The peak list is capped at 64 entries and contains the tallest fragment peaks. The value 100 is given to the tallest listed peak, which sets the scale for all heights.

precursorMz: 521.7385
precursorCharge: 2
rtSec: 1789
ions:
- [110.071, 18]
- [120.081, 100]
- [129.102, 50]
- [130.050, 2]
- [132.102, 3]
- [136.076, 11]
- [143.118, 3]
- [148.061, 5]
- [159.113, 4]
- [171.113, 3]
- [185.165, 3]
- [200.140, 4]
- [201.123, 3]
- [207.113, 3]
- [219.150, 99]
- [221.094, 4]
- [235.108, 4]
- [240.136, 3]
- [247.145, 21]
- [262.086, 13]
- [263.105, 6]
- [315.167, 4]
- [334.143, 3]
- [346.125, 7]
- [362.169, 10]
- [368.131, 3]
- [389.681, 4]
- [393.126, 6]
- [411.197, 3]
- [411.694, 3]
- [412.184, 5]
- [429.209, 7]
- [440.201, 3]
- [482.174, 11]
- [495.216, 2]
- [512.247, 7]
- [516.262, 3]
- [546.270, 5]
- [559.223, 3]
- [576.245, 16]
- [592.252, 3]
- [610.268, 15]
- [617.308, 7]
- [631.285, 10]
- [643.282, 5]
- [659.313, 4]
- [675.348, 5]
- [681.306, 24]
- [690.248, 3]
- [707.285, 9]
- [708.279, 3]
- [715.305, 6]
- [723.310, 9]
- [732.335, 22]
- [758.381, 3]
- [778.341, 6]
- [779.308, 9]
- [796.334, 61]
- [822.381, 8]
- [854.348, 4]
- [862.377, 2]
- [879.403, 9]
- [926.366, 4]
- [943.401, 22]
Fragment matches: 120.081 is immonium F; 200.140 is internal AK; 219.150 is a2; 221.094 is y2; 235.108 is internal FD-28; 247.145 is b2; 262.086 is internal NM(+15.99); 263.105 is internal FD; 315.167 is internal DAK; 334.143 is internal FDA; 362.169 is b3; 368.131 is y3; 393.126 is internal NM(+15.99)M; 411.694 is b7(2+); 429.209 is internal DAKN; 482.174 is y4; 546.270 is y5-64; 610.268 is y5; 617.308 is y6-64; 675.348 is b6; 681.306 is y6; 732.335 is y7-64; 758.381 is b7-64; 779.308 is y7-17; 796.334 is y7; 822.381 is b7; 879.403 is y8-64; 943.401 is y8
Possible sequences:
1. VFDAKNM(+15.99)MA - secure
Monoisotopic mass: 1041.4623 Da; Precursor mass error: +0.1 ppm; Explained intensity: 68%; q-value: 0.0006; Source protein: Tubulin beta chain (TUBB, P07437)

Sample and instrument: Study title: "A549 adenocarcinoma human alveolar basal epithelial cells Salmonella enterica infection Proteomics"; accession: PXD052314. Organisms in this study: Escherichia coli and Homo sapiens. The sample: strain: A549; material: cells. Protease: none. Acquisition details: instrument Orbitrap Exploris 480, fragmentation HCD.